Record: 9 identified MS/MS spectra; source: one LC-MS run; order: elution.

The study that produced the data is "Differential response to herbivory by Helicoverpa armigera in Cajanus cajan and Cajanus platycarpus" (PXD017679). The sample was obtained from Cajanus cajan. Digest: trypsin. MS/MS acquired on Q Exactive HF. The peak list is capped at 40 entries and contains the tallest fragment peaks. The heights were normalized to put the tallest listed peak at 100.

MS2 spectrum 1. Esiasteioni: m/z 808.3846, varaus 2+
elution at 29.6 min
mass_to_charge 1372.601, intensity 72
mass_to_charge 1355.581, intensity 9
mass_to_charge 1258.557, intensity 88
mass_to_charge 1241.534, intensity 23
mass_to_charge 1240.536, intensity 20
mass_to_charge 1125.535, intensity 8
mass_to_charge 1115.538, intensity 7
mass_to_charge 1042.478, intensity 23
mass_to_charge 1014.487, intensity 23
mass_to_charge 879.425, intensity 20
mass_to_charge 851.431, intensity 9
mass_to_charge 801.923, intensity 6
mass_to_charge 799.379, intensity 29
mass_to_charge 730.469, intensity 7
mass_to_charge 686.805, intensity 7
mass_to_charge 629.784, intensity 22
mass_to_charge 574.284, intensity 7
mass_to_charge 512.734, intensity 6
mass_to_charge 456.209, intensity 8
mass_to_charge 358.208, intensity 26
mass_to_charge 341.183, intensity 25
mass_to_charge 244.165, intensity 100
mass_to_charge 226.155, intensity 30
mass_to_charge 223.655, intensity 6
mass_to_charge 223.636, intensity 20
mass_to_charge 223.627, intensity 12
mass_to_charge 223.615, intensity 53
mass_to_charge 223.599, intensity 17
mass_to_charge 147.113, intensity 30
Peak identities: 147.113 y1 | 226.155 y2-18 | 244.165 y2 | 341.183 y3-17 | 358.208 y3 | 456.209 y4-17 | 574.284 y5 | 629.784 b11^2 | 686.805 b12^2 | 799.379 p-18^2 | 851.431 a8 | 879.425 b8 | 1014.487 a9 | 1042.478 b9 | 1241.534 b11-17 | 1258.557 b11 | 1355.581 b12-17 | 1372.601 b12
Best hit: RPSHAGSWYTDNPK
Assignment confidence: 90%
Could also be: none
Organism: Cajanus cajan | Residues the ladder does not order: R1-W8, T10-D11

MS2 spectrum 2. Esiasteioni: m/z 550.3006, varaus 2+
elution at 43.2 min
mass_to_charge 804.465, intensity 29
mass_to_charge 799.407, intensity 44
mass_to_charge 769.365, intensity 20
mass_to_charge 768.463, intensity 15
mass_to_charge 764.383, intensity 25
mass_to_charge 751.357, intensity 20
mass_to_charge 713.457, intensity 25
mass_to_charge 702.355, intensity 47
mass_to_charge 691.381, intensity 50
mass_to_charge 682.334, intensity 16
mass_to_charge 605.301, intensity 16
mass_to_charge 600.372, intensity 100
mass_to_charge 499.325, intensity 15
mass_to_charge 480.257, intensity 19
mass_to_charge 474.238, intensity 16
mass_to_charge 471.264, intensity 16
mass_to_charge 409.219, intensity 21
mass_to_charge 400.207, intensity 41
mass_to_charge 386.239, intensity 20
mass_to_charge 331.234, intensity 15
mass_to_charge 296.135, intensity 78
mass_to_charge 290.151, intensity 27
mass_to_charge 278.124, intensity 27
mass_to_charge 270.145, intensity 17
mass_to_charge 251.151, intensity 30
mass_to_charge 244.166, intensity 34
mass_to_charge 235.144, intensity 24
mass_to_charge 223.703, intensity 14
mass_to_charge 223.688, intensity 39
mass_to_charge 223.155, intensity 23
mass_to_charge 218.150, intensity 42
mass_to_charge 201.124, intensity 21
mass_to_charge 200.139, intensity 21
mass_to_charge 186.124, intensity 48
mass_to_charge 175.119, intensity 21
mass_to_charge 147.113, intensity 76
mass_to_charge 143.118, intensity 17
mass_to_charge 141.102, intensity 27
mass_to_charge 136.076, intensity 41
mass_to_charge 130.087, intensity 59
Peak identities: 130.087 y1-17 | 147.113 y1 | 200.139 y2-18 | 201.124 y2-17 | 218.150 y2 | 223.155 int. HL-28 | 251.151 int. HL | 278.124 b3-18 | 296.135 b3 | 331.234 y3 | 409.219 b4 | 471.264 y9^2 | 480.257 b5 | 682.334 b7 | 691.381 y7 | 751.357 b8-18 | 769.365 b8 | 804.465 y8
Best hit: SAHLAAMSIAK
Assignment confidence: 99%
Could also be: none
Organism: Cajanus cajan | Residues the ladder does not order: S1-A2, A6-M7

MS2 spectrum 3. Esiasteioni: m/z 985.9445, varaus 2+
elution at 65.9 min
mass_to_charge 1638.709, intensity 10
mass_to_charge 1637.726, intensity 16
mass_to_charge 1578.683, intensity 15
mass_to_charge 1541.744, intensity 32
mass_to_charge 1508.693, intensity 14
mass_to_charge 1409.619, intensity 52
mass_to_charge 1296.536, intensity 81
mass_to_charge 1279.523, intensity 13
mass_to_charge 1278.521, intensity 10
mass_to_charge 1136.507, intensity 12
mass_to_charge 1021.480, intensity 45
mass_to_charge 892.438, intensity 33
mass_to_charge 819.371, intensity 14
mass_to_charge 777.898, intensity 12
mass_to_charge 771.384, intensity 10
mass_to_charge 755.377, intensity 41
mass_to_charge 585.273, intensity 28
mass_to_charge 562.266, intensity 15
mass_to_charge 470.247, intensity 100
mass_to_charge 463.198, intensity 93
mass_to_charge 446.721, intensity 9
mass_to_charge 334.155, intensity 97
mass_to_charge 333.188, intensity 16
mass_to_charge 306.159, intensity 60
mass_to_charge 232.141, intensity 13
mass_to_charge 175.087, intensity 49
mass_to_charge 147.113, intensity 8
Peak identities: 232.141 y2 | 306.159 a2 | 333.188 y3 | 334.155 b2 | 446.721 y8^2 | 463.198 b3 | 470.247 y4 | 562.266 b4 | 585.273 y5 | 755.377 y7 | 819.371 y14^2 | 892.438 y8 | 1021.480 y9 | 1136.507 y10 | 1278.521 y11-18 | 1279.523 y11-18 isotope | 1296.536 y11 | 1409.619 y12 | 1508.693 y13 | 1637.726 y14 | 1638.709 b13
Best hit: FWEVIC[+57.0215]DEHGIDHTGR
Assignment confidence: 99%
Could also be: none
Organism: Cajanus cajan | Residues the ladder does not order: F1-W2, G10-I11, G15-R16

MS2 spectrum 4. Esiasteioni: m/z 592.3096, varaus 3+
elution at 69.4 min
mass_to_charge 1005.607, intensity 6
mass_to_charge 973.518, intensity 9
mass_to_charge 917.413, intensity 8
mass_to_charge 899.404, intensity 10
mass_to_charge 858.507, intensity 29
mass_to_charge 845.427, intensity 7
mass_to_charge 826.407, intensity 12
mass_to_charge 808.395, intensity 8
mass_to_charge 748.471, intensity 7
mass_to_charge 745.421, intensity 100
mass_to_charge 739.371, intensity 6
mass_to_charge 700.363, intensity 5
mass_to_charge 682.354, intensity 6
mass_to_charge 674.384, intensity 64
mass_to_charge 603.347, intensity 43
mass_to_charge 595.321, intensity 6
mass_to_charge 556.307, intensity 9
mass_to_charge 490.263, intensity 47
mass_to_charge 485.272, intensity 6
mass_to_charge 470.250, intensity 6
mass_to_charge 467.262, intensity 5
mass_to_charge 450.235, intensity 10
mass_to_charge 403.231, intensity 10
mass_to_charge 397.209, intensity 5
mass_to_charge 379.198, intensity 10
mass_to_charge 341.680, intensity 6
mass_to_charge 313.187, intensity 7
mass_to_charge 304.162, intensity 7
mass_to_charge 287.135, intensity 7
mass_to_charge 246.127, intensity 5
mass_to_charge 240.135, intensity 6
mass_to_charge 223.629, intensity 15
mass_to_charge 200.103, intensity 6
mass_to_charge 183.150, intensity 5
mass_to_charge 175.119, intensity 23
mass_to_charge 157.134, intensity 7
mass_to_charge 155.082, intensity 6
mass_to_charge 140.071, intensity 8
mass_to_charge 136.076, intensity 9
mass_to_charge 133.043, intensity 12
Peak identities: 133.043 imm. C(cam) | 175.119 y1 | 200.103 b2 | 287.135 y2-17 | 304.162 y2 | 313.187 b3 | 397.209 b4-17 | 403.231 y3 | 467.262 b5-18 | 485.272 b5 | 490.263 y4 | 556.307 b6 | 595.321 b7-18 | 603.347 y5 | 674.384 y6 | 682.354 b8-18 | 700.363 b8 | 739.371 b9-18 | 745.421 y7 | 858.507 y8 | 899.404 b10-18 | 917.413 b10
Best hit: QAITAAGSGC[+57.0215]IAALSVER
Assignment confidence: 99%
Could also be: none
Organism: Cajanus cajan | Residues the ladder does not order: Q1-A2, T4-A5, G7-S8, G9-C10

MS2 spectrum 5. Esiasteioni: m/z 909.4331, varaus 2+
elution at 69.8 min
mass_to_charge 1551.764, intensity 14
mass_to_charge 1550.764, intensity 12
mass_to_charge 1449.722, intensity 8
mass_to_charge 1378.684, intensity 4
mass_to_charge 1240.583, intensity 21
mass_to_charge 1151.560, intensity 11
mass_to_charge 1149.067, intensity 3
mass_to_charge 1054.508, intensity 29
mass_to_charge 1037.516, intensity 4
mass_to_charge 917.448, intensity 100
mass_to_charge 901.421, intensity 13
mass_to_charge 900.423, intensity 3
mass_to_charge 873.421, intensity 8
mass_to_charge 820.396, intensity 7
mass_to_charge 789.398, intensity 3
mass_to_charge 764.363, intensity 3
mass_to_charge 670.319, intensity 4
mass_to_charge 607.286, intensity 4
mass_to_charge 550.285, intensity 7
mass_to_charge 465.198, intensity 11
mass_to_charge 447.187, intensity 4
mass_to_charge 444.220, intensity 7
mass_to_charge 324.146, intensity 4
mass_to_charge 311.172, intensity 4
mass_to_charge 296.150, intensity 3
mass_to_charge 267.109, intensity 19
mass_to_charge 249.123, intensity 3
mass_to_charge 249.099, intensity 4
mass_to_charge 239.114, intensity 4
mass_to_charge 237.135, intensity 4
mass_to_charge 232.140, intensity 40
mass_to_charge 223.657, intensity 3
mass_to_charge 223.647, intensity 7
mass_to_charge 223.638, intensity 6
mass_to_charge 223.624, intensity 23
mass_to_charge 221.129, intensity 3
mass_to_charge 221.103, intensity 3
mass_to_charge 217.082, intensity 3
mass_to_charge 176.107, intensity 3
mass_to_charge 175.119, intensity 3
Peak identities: 175.119 y1 | 217.082 int. SE | 221.129 a2 | 232.140 y2 | 249.123 b2 | 296.150 int. WH-28 | 311.172 int. PNV | 324.146 int. WH | 444.220 y4 | 447.187 b4-18 | 465.198 b4 | 607.286 y5 | 764.363 b6 | 820.396 y7 | 873.421 a7 | 900.423 p-18^2 | 901.421 b7 | 917.448 y8 | 1054.508 y9 | 1240.583 y10
Best hit: FTSEIWHPNVYPDGR
Assignment confidence: 99%
Could also be: none
Residues the ladder does not order: F1-T2, S3-E4, N9-V10, P12-D13

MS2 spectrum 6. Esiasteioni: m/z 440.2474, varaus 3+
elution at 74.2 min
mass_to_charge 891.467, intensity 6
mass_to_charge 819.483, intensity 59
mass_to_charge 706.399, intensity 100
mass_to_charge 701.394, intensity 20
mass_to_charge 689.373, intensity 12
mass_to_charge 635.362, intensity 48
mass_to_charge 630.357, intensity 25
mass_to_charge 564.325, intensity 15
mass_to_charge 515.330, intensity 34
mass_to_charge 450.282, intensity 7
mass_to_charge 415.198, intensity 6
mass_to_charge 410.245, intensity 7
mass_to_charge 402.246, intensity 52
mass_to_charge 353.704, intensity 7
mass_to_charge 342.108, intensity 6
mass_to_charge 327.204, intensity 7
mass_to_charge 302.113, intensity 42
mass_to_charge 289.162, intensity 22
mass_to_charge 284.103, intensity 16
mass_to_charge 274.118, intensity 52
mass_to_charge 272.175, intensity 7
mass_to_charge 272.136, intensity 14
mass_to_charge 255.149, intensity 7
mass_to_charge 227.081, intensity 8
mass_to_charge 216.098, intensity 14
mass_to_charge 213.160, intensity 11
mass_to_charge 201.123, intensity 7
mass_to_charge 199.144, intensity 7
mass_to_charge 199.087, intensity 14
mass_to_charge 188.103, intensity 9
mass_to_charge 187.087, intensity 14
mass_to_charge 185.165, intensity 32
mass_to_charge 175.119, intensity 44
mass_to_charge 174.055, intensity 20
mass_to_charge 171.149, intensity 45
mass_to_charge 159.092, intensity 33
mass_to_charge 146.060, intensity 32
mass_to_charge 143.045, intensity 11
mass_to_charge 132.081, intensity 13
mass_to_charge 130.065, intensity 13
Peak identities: 159.092 imm. W | 171.149 a2 | 175.119 y1 | 199.144 b2 | 274.118 int. DW-28 | 302.113 int. DW | 353.704 y6^2 | 410.245 y7^2 | 415.198 int. DWL | 450.282 y3 | 564.325 y4 | 635.362 y5 | 689.373 y6-17 | 706.399 y6 | 819.483 y7
Best hit: VVDWLAANFKR
Assignment confidence: 99%
Could also be: none
Organism: Cajanus cajan | Residues the ladder does not order: D3-W4, F9-K10

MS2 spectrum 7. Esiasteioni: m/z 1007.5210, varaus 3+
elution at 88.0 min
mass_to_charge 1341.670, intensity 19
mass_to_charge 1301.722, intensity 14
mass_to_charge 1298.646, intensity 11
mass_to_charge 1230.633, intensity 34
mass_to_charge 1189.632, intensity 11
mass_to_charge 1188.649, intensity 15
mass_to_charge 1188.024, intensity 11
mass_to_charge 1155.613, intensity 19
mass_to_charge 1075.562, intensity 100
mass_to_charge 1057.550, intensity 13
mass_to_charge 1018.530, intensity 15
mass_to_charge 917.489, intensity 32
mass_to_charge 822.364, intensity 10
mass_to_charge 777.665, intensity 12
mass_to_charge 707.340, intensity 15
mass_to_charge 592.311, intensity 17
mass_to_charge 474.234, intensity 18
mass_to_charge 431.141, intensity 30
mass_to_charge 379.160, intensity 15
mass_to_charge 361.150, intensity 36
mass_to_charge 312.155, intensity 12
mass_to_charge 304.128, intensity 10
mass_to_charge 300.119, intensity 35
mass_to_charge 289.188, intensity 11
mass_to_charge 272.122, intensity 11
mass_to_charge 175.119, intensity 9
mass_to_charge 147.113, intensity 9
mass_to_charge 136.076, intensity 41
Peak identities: 136.076 imm. Y | 147.113 y1 | 289.188 y3 | 312.155 int. PDV | 361.150 b4-18 | 379.160 b4 | 474.234 b5-18 | 917.489 y9 | 1018.530 y10 | 1057.550 y11-18 | 1075.562 y11 | 1155.613 y23-17^2 | 1188.649 y12 | 1301.722 y13
Best hit: GGYTISDNSTGNKPDVILIGTGSELEIAAK
Assignment confidence: 90%
Could also be: none
Organism: Cajanus cajan | Residues the ladder does not order: G1-T4, I5-I17, G22-I27

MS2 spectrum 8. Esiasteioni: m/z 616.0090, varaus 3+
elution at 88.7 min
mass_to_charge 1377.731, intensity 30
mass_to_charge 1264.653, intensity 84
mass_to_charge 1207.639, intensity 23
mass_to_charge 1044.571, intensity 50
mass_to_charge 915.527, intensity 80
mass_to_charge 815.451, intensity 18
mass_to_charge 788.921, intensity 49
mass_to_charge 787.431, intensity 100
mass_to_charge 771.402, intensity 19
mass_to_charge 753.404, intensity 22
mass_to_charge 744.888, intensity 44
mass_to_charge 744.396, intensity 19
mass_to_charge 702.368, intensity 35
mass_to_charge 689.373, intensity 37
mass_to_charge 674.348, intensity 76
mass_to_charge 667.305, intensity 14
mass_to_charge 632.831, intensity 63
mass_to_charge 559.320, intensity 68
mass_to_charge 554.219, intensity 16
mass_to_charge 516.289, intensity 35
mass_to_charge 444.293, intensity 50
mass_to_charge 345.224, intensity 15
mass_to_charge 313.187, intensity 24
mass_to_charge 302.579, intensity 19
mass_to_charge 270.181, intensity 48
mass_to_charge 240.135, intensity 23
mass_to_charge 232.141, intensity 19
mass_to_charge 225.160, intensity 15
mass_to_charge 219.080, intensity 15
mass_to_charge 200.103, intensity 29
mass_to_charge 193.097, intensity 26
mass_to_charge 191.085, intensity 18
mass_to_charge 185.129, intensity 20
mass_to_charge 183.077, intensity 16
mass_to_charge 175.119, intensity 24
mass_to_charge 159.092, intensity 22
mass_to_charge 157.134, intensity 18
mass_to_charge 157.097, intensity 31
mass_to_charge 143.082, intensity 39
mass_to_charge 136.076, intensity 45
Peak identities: 136.076 imm. Y | 157.097 b2 | 157.134 int. LA-28 | 175.119 y1 | 185.129 int. LA | 200.103 int. AQ | 232.141 y2 | 270.181 b3 | 313.187 int. LAQ | 345.224 y3 | 444.293 y4 | 559.320 y5 | 632.831 y11^2 | 674.348 y6 | 689.373 y12^2 | 744.396 y13-18^2 | 744.888 y13-17^2 | 753.404 y13^2 | 787.431 y7 | 788.921 y14^2 | 915.527 y8 | 1044.571 y9 | 1207.639 y10 | 1264.653 y11 | 1377.731 y12
Best hit: GVLAQLGYEKLDDVIGR
Assignment confidence: 99%
Could also be: none
Organism: Cajanus cajan | Residues the ladder does not order: G1-V2
Looks chimeric with: HETADINTFLWGVANR, charge 3, m/z 615.31; its peaks: 516.289 y5 | 554.219 b5 | 667.305 b6 | 702.368 y6 | 815.451 y7

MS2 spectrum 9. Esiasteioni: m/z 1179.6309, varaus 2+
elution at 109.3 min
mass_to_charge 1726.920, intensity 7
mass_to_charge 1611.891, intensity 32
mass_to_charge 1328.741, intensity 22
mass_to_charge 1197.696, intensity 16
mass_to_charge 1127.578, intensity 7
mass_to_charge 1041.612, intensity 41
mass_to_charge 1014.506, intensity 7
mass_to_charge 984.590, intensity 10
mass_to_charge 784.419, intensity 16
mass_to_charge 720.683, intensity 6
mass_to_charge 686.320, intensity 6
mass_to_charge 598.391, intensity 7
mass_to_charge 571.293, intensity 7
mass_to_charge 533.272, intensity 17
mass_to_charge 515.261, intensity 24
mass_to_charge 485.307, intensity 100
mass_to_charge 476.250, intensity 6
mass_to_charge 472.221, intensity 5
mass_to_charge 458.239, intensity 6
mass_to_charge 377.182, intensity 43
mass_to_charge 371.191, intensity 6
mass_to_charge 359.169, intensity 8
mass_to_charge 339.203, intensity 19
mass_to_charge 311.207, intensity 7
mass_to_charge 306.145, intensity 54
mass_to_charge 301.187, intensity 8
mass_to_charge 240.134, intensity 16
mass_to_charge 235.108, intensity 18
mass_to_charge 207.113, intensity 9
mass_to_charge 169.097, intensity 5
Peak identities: 169.097 int. PA | 207.113 a2 | 235.108 b2 | 240.134 int. PAA | 306.145 b3 | 339.203 int. PAAV | 359.169 b4-18 | 371.191 int. VGVD | 377.182 b4 | 458.239 b5-18 | 472.221 int. PSVMG | 476.250 b5 | 485.307 y5 | 515.261 b6-18 | 533.272 b6 | 571.293 int. PSVMGV | 598.391 y6 | 984.590 y10 | 1041.612 y11 | 1197.696 y13 | 1328.741 y14 | 1611.891 y17 | 1726.920 y18
Best hit: SFAAVGVDPSVMGVGPAFAIPAAVK
Assignment confidence: 99%
Could also be: none
Organism: Cajanus cajan | Residues the ladder does not order: S1-F2, P9-V11, G13-V14, P16-A19, P21-K25